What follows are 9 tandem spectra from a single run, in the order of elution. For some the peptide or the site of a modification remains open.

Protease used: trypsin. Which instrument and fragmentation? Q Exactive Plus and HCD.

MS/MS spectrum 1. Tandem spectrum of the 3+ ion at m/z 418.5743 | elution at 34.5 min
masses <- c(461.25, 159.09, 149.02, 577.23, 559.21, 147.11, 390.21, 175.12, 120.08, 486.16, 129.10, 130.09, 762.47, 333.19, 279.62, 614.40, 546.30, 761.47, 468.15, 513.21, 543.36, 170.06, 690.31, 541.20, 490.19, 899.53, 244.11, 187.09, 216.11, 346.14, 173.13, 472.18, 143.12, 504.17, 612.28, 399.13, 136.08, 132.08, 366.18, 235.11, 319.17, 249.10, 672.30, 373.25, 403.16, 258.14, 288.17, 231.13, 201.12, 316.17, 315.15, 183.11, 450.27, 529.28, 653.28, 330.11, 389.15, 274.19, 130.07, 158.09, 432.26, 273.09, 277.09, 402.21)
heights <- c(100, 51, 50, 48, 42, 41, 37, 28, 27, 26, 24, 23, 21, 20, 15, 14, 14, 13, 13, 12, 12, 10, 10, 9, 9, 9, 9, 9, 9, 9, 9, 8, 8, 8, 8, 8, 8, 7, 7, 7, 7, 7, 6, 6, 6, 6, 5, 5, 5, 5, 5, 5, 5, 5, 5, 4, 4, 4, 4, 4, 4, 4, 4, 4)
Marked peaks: 120.08 imm. F, 158.09 y1-NH3, 175.12 y1, 274.19 y2, 373.25 y3, 543.36 y5, 614.40 y6, 761.47 y7
Match: INQHFAGLVVR
Confidence in the match: very likely, 90%

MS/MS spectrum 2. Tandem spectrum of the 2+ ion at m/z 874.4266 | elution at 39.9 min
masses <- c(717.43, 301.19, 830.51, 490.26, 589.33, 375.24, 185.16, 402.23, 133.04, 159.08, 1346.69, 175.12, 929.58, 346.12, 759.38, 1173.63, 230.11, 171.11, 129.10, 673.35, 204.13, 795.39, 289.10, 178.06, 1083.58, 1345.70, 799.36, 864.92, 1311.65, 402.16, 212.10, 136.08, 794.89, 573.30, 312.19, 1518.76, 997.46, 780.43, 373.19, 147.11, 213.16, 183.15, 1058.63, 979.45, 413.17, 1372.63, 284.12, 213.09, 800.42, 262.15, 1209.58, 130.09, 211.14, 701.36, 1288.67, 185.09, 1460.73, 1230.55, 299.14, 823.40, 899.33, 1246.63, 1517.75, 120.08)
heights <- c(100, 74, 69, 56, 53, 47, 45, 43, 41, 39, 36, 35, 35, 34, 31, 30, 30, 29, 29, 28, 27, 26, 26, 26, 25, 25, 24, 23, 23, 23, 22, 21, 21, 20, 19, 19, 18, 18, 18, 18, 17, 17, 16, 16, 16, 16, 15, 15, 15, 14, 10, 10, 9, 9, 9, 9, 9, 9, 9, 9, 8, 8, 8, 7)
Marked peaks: 159.08 b2, 175.12 y1, 185.16 int VL-CO, 212.10 b3-H2O, 213.16 int VL, 230.11 b3, 262.15 y2, 375.24 y3, 402.16 b5, 490.26 y4, 589.33 y5, 673.35 y12++, 717.43 y6, 759.38 y14++, 794.89 y15++, 795.39 y15++ M+1, 823.40 y16++, 830.51 y7, 864.92 precursor-H2O++, 899.33 b10-H2O, 929.58 y8, 1058.63 y9, 1173.63 y10, 1288.67 y11, 1345.70 y12, 1346.69 y12 M+1, 1372.63 b14, 1460.73 y13, 1517.75 y14, 1518.76 y14 M+1
Match: TGAGDGDDEVLKVDLSR isolated at M+1
Confidence in the match: near certain, 99%

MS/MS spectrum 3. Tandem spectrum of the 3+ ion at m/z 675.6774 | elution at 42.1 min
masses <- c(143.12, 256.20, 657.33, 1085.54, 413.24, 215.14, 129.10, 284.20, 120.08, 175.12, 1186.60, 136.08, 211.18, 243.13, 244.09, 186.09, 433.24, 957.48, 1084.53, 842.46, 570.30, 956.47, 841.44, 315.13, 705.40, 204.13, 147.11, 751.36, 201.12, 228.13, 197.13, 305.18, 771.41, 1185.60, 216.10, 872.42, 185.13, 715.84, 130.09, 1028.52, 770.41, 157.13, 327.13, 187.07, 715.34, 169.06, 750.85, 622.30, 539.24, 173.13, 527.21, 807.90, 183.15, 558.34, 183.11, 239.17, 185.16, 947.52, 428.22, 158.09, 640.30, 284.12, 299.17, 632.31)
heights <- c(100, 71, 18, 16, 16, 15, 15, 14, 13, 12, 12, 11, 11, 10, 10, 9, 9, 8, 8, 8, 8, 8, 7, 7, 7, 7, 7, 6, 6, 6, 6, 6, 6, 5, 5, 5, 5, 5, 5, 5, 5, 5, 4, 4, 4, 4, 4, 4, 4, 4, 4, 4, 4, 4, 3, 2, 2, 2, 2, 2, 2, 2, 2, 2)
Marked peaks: 129.10 y1-H2O, 130.09 y1-NH3, 143.12 a1, 147.11 y1, 157.13 int IA-CO, 158.09 int AN-CO, 173.13 int IS-CO, 183.11 int IS-H2O, 185.13 int IA, 186.09 int AN, 187.07 int AD, 201.12 int IS, 204.13 y2, 215.14 int IE-CO, 216.10 int NE-CO, 243.13 int IE, 244.09 int NE, 256.20 a2, 284.20 b2, 299.17 int IAN, 305.18 y3, 315.13 int ANE, 413.24 b3, 428.22 int EIAN, 433.24 y5, 570.30 y6, 640.30 y7-NH3, 657.33 y7, 770.41 y8, 841.44 y9, 956.47 y10, 957.48 y10 M+1, 1084.53 y12, 1185.60 y13
Match: [+57.0215]-LIEIANETGADAISHGATGK
Confidence in the match: likely, 75%

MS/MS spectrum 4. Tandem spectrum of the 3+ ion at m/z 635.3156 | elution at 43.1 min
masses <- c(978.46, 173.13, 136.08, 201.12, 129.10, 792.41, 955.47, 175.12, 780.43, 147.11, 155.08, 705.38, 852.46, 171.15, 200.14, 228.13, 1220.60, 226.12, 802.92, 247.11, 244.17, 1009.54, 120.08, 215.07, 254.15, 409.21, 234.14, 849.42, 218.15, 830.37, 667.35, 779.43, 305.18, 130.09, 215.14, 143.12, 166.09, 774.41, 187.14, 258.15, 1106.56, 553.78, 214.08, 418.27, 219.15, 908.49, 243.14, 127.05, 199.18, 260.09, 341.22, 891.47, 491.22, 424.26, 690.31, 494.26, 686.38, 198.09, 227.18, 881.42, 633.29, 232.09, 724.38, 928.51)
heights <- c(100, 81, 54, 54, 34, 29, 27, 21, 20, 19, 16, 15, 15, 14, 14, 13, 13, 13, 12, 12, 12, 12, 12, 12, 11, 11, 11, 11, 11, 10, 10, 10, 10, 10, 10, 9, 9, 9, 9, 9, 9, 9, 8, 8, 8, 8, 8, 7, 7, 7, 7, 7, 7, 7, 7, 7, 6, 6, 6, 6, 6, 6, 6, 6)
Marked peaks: 129.10 y1-H2O, 130.09 y1-NH3, 136.08 imm. Y, 147.11 y1, 201.12 y4-NH3++, 234.14 y2, 247.11 b2, 258.15 int ASV, 305.18 y3, 418.27 y4, 633.29 b6, 690.31 b7, 705.38 y7, 792.41 y8, 830.37 b9-H2O, 955.47 y9
Match: VM[+15.9949]VSEAGASVYSASELASK isolated at M+2
Confidence in the match: very likely, 90%

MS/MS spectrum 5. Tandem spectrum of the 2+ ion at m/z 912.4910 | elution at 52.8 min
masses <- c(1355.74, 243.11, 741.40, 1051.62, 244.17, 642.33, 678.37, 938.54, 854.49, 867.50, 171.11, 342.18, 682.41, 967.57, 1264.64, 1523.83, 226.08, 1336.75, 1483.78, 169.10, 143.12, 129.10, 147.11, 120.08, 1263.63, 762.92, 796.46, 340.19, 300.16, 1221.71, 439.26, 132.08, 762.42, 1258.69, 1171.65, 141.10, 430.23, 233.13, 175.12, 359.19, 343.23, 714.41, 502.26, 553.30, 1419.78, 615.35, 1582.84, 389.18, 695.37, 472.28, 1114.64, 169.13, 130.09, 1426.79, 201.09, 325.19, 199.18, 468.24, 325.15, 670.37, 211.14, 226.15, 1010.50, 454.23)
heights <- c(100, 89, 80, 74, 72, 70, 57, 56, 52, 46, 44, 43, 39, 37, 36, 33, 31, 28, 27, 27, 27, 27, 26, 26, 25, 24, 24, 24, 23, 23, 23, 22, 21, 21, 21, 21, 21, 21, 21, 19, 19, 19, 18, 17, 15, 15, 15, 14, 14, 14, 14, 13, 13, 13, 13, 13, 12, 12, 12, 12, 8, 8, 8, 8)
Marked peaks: 120.08 imm. F, 143.12 a2, 171.11 b2, 175.12 y1, 243.11 int GAN, 300.16 b3, 342.18 int VGAN, 389.18 int PSGF, 468.24 b5, 502.26 int PSGFL, 615.35 int PSGFLI, 642.33 y7, 678.37 y14++, 741.40 y8, 762.42 y16++, 762.92 y16++ M+1, 854.49 y9, 967.57 y10, 1114.64 y11, 1171.65 y12, 1258.69 y13, 1355.74 y14, 1426.79 y15, 1523.83 y16
Match: VAEPAPSGFLIVGANGPAR isolated at M+1
Confidence in the match: near certain, 99%

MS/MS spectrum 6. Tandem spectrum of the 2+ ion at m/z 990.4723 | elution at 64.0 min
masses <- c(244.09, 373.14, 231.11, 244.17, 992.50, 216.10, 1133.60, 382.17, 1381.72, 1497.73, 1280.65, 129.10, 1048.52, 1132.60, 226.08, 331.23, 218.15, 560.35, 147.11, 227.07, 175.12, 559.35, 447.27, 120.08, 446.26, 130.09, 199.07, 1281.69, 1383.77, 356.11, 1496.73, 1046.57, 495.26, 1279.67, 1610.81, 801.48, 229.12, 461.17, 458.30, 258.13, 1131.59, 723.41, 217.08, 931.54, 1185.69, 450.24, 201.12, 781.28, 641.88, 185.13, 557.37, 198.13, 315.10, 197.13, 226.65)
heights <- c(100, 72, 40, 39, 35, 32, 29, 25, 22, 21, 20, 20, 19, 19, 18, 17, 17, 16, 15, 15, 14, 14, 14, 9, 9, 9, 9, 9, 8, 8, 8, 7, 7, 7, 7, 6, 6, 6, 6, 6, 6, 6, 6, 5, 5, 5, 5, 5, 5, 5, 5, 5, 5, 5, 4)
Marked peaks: 120.08 imm. F, 129.10 y1-H2O, 130.09 y1-NH3, 147.11 y1, 201.12 y2-NH3, 218.15 y2, 331.23 y3, 446.26 y4, 559.35 y5, 801.48 y7, 1131.59 y10
Match: QESLEDFSDQEILDLAK
Confidence in the match: very likely, 90%

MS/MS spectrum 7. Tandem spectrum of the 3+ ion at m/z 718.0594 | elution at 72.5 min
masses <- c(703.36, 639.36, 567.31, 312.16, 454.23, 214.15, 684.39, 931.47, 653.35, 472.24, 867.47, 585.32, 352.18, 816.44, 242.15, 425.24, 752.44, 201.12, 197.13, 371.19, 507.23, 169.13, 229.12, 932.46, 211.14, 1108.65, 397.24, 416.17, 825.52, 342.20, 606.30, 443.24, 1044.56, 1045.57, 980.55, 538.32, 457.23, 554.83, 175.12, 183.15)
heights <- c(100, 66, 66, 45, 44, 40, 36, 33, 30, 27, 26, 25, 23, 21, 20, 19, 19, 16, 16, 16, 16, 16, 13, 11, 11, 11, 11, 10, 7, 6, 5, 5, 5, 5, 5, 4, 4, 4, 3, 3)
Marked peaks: 169.13 int VP-CO, 175.12 y1, 183.15 int LP-CO, 197.13 int VP, 201.12 int DI-CO, 211.14 int LP, 214.15 a2, 229.12 int DI, 242.15 b2, 312.16 int PVD, 342.20 int DII, 352.18 y6++, 371.19 b3, 425.24 int PVDI, 443.24 y4-CH4SO, 454.23 b4-H2O, 457.23 y8-H2O++, 472.24 b4, 507.23 y4, 538.32 int PVDII, 567.31 b5-H2O, 585.32 b5, 606.30 y5, 639.36 y6-CH4SO, 653.35 int PVDIID, 684.39 b6, 703.36 y6, 816.44 y7, 867.47 y8-CH4SO, 931.47 y8, 980.55 y9-CH4SO, 1044.56 y9
Match: [+57.0215]-ALETLVPVDIIDLPVGM[+15.9949]QR
Confidence in the match: likely, 75%

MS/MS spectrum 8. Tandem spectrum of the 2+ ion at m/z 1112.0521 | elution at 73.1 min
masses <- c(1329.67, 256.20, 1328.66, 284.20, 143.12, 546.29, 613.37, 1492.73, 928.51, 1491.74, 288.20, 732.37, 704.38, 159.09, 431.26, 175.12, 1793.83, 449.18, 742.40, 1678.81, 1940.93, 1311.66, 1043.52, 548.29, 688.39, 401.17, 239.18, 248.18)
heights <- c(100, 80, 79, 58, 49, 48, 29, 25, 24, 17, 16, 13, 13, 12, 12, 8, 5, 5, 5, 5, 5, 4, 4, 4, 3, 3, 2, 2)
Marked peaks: 143.12 a1, 159.09 imm. W, 175.12 y1, 256.20 a2, 284.20 b2, 288.20 y2, 401.17 int PTSD, 431.26 b3, 449.18 int FDW, 546.29 b4, 613.37 y5, 704.38 a5, 732.37 b5, 742.40 y6, 928.51 y8, 1043.52 y9, 1311.66 y12-NH3, 1328.66 y12, 1329.67 y12 M+1, 1491.74 y13
Match: [+57.0215]-ILFDWYPTSDSVEPVELR
Confidence in the match: likely, 70%

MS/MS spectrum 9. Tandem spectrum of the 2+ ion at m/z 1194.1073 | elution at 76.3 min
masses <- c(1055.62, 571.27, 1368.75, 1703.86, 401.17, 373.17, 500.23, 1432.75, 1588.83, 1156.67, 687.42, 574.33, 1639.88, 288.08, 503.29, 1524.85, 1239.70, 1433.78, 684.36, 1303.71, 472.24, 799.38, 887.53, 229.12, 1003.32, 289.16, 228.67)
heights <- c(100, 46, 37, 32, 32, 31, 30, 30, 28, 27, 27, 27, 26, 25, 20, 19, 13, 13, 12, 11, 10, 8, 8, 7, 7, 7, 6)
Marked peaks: 229.12 int DI, 288.08 b3, 289.16 y2, 373.17 a4, 401.17 b4, 472.24 a5, 500.23 b5, 503.29 y4, 571.27 b6, 574.33 y5, 684.36 b7, 687.42 y6, 799.38 b8, 887.53 y8, 1055.62 y10, 1156.67 y11, 1239.70 y12-CH4SO, 1303.71 y12, 1368.75 y13-CH4SO, 1432.75 y13, 1524.85 y15-CH4SO, 1588.83 y15, 1703.86 y16
Match: N[+0.9840]GDIVALDGVEM[+15.9949]TPATVLATLNR
Confidence in the match: near certain, 98%